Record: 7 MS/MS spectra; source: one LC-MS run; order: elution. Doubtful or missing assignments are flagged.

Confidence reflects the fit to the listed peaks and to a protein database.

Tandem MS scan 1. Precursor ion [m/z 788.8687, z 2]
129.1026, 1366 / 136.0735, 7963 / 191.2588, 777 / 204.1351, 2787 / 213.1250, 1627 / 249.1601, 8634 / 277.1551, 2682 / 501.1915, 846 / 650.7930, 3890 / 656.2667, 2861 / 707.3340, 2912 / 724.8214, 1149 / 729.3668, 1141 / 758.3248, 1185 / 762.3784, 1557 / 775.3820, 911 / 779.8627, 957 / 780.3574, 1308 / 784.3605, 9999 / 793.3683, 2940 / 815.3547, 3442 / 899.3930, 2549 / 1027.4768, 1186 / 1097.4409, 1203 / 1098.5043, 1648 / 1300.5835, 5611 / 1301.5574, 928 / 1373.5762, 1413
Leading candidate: YLSDAKDPNAFEGK, carrying a sodium ion in place of a proton (+21.982 Da) at an undetermined site
ID confidence: probable, 90%
Identified fragments:
129.1026, 1366 = y_1-18 / 136.0735, 7963 = imm(Y) / 191.2588, 777 = none / 204.1351, 2787 = y_2 / 213.1250, 1627 = none / 249.1601, 8634 = a_2 / 277.1551, 2682 = b_2 / 501.1915, 846 = none / 650.7930, 3890 = y_12(2+) / 656.2667, 2861 = none / 707.3340, 2912 = y_13(2+) / 724.8214, 1149 = none / 729.3668, 1141 = none / 758.3248, 1185 = none / 762.3784, 1557 = none / 775.3820, 911 = none / 779.8627, 957 = p-18(2+) / 780.3574, 1308 = p-17(2+) / 784.3605, 9999 = y_7 / 793.3683, 2940 = b_7 / 815.3547, 3442 = none / 899.3930, 2549 = y_8 / 1027.4768, 1186 = y_9 / 1097.4409, 1203 = none / 1098.5043, 1648 = y_10 / 1300.5835, 5611 = y_12 / 1301.5574, 928 = none / 1373.5762, 1413 = b_12

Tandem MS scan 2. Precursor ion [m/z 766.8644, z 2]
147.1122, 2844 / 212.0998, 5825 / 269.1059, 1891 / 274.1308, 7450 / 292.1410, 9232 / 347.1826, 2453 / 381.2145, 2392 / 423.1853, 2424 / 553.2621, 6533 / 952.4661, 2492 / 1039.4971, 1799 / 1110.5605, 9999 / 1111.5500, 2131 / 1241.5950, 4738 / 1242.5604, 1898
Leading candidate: GPHMASTGQIGN(deam)SFK
ID confidence: secure, 98%
Molecular formula: C65H101N19O22S; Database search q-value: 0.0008; Order not fixed by the main ion series: G1-H3, T7-I10, G11-N12, S13-F14
Identified fragments:
147.1122, 2844 = y_1 / 212.0998, 5825 = none / 269.1059, 1891 = int HM / 274.1308, 7450 = b_3-18 / 292.1410, 9232 = b_3 / 347.1826, 2453 = none / 381.2145, 2392 = y_3 / 423.1853, 2424 = b_4 / 553.2621, 6533 = y_5 / 952.4661, 2492 = y_9 / 1039.4971, 1799 = y_10 / 1110.5605, 9999 = y_11 / 1111.5500, 2131 = none / 1241.5950, 4738 = y_12 / 1242.5604, 1898 = none

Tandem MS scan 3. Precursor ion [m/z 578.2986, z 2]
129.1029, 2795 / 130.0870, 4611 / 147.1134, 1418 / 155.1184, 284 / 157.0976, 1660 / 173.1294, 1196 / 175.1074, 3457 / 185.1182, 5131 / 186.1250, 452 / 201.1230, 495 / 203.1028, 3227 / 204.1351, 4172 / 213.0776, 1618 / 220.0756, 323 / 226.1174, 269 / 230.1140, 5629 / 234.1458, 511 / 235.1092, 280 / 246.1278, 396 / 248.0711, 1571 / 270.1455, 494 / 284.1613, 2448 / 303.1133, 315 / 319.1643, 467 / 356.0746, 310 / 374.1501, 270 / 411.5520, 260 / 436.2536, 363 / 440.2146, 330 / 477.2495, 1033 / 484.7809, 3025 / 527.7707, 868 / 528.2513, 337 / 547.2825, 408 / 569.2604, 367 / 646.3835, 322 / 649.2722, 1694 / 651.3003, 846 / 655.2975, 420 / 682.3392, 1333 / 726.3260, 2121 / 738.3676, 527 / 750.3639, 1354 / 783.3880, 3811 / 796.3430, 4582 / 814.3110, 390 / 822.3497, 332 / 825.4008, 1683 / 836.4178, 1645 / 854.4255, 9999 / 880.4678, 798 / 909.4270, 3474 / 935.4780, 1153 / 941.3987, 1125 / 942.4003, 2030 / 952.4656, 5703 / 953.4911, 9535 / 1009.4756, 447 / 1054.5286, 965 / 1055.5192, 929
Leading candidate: TTVATIEVDGK with a sodium ion in place of a proton (+21.982 Da); the site is not settled
ID confidence: probable, 90%
Identified fragments:
129.1029, 2795 = y_1-18 / 130.0870, 4611 = y_1-17 / 147.1134, 1418 = y_1 / 155.1184, 284 = none / 157.0976, 1660 = none / 173.1294, 1196 = int TV-28 / 175.1074, 3457 = a_2 / 185.1182, 5131 = none / 186.1250, 452 = y_2-18 / 201.1230, 495 = int TV / 203.1028, 3227 = b_2 / 204.1351, 4172 = y_2 / 213.0776, 1618 = none / 220.0756, 323 = none / 226.1174, 269 = none / 230.1140, 5629 = none / 234.1458, 511 = none / 235.1092, 280 = none / 246.1278, 396 = none / 248.0711, 1571 = none / 270.1455, 494 = none / 284.1613, 2448 = b_3-18 / 303.1133, 315 = none / 319.1643, 467 = y_3 / 356.0746, 310 = none / 374.1501, 270 = none / 411.5520, 260 = none / 436.2536, 363 = none / 440.2146, 330 = none / 477.2495, 1033 = y_9(2+) / 484.7809, 3025 = none / 527.7707, 868 = y_10(2+) / 528.2513, 337 = none / 547.2825, 408 = none / 569.2604, 367 = y_5 / 646.3835, 322 = none / 649.2722, 1694 = none / 651.3003, 846 = none / 655.2975, 420 = none / 682.3392, 1333 = y_6 / 726.3260, 2121 = none / 738.3676, 527 = b_7 / 750.3639, 1354 = none / 783.3880, 3811 = y_7 / 796.3430, 4582 = none / 814.3110, 390 = none / 822.3497, 332 = none / 825.4008, 1683 = none / 836.4178, 1645 = y_8-18 / 854.4255, 9999 = y_8 / 880.4678, 798 = none / 909.4270, 3474 = none / 935.4780, 1153 = y_9-18 / 941.3987, 1125 = none / 942.4003, 2030 = none / 952.4656, 5703 = b_9 / 953.4911, 9535 = y_9 / 1009.4756, 447 = b_10 / 1054.5286, 965 = y_10 / 1055.5192, 929 = none

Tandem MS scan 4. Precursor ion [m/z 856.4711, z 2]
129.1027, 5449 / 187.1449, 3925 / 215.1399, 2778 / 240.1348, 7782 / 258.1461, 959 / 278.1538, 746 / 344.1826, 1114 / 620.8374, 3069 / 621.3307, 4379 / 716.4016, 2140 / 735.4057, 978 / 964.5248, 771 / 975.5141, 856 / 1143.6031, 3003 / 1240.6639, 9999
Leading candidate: TIEKPPATSAPIVEMK
ID confidence: probable, 90%
Molecular formula: C76H130N18O24S; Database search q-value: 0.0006; Order not fixed by the main ion series: T1-I2, P6-A7, T8-A10, P11-E14, M15-K16
Identified fragments:
129.1027, 5449 = y_1-18 / 187.1449, 3925 = a_2 / 215.1399, 2778 = b_2 / 240.1348, 7782 = int EK-18 / 258.1461, 959 = int EK / 278.1538, 746 = y_2 / 344.1826, 1114 = b_3 / 620.8374, 3069 = y_12(2+) / 621.3307, 4379 = none / 716.4016, 2140 = y_6 / 735.4057, 978 = none / 964.5248, 771 = none / 975.5141, 856 = y_9 / 1143.6031, 3003 = y_11 / 1240.6639, 9999 = y_12

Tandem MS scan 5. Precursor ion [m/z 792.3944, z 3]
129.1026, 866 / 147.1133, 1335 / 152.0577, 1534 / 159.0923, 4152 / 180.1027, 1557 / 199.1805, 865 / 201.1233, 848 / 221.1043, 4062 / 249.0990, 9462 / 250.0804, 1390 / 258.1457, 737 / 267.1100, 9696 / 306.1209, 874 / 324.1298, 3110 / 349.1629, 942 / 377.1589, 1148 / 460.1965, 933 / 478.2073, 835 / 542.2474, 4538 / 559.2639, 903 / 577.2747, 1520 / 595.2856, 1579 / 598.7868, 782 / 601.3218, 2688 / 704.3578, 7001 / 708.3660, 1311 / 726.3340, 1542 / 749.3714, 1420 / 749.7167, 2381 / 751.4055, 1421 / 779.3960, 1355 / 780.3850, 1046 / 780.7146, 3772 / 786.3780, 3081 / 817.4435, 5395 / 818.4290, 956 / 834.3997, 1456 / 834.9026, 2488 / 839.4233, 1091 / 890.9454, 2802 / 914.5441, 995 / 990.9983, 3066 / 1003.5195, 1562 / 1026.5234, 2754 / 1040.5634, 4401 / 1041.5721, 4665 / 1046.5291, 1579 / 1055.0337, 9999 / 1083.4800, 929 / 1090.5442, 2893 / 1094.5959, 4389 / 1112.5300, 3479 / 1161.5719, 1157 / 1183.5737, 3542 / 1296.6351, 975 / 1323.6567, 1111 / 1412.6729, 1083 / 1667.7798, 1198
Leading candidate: EHGATVIANADLASWLGSQGVEK with a sodium ion in place of a proton (+21.982 Da) (unlocalised)
ID confidence: probable, 90%
Identified fragments:
129.1026, 866 = y_1-18 / 147.1133, 1335 = y_1 / 152.0577, 1534 = none / 159.0923, 4152 = imm(W) / 180.1027, 1557 = none / 199.1805, 865 = none / 201.1233, 848 = int TV / 221.1043, 4062 = none / 249.0990, 9462 = b_2-18 / 250.0804, 1390 = none / 258.1457, 737 = y_2-18 / 267.1100, 9696 = b_2 / 306.1209, 874 = b_3-18 / 324.1298, 3110 = b_3 / 349.1629, 942 = none / 377.1589, 1148 = b_4-18 / 460.1965, 933 = none / 478.2073, 835 = b_5-18 / 542.2474, 4538 = b_11-18(2+) / 559.2639, 903 = none / 577.2747, 1520 = b_6-18 / 595.2856, 1579 = b_6 / 598.7868, 782 = b_12-18(2+) / 601.3218, 2688 = none / 704.3578, 7001 = y_7 / 708.3660, 1311 = b_7 / 726.3340, 1542 = none / 749.3714, 1420 = y_22(3+) / 749.7167, 2381 = none / 751.4055, 1421 = a_8 / 779.3960, 1355 = b_8 / 780.3850, 1046 = none / 780.7146, 3772 = none / 786.3780, 3081 = p-18(3+) / 817.4435, 5395 = y_8 / 818.4290, 956 = none / 834.3997, 1456 = y_16(2+) / 834.9026, 2488 = y_16(2+) iso1 / 839.4233, 1091 = none / 890.9454, 2802 = y_17(2+) / 914.5441, 995 = none / 990.9983, 3066 = y_19(2+) / 1003.5195, 1562 = y_9 / 1026.5234, 2754 = y_20(2+) / 1040.5634, 4401 = none / 1041.5721, 4665 = none / 1046.5291, 1579 = y_21-17(2+) / 1055.0337, 9999 = y_21(2+) / 1083.4800, 929 = b_11-18 / 1090.5442, 2893 = y_10 / 1094.5959, 4389 = none / 1112.5300, 3479 = none / 1161.5719, 1157 = y_11 / 1183.5737, 3542 = none / 1296.6351, 975 = none / 1323.6567, 1111 = none / 1412.6729, 1083 = none / 1667.7798, 1198 = y_16

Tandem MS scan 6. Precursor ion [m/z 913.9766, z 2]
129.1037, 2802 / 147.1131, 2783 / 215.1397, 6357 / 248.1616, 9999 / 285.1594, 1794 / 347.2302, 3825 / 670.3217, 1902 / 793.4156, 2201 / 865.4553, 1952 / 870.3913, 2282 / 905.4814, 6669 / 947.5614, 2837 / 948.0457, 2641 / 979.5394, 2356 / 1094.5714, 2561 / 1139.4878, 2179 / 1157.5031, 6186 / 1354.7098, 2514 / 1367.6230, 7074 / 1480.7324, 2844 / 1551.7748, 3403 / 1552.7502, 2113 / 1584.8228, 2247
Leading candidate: EITEFLDSAEPLIVTK + a sodium ion in place of a proton (+21.982 Da) (site open)
ID confidence: probable, 90%
Identified fragments:
129.1037, 2802 = y_1-18 / 147.1131, 2783 = y_1 / 215.1397, 6357 = a_2 / 248.1616, 9999 = y_2 / 285.1594, 1794 = none / 347.2302, 3825 = y_3 / 670.3217, 1902 = none / 793.4156, 2201 = none / 865.4553, 1952 = none / 870.3913, 2282 = none / 905.4814, 6669 = none / 947.5614, 2837 = none / 948.0457, 2641 = none / 979.5394, 2356 = y_9 / 1094.5714, 2561 = y_10 / 1139.4878, 2179 = b_10-18 / 1157.5031, 6186 = b_10 / 1354.7098, 2514 = y_12 / 1367.6230, 7074 = b_12 / 1480.7324, 2844 = b_13 / 1551.7748, 3403 = none / 1552.7502, 2113 = none / 1584.8228, 2247 = y_14

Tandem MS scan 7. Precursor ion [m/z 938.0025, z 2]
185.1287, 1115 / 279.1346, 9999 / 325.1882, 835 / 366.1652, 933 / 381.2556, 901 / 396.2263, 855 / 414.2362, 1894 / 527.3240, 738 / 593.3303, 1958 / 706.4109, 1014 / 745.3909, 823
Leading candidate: AILSAAPDLPAVIYNSPY
ID confidence: uncertain, 60%
Identified fragments:
185.1287, 1115 = b_2 / 279.1346, 9999 = y_2 / 325.1882, 835 = none / 366.1652, 933 = y_3 / 381.2556, 901 = none / 396.2263, 855 = none / 414.2362, 1894 = none / 527.3240, 738 = b_6 / 593.3303, 1958 = int PDLPAV / 706.4109, 1014 = none / 745.3909, 823 = none

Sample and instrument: Origin (species): Brucella abortus. Cells were washed, sonicated in lysis buffer, then proteins were reduced, alkylated and trypsin-digested in solution. Nano-LC C18, 195 min gradient, Q Exactive HF, data-dependent top-15 HCD, label-free quantification with Proteome Discoverer/SEQUEST. Sample conditions: strain: 104-M; material: cells. For digestion, trypsin was used.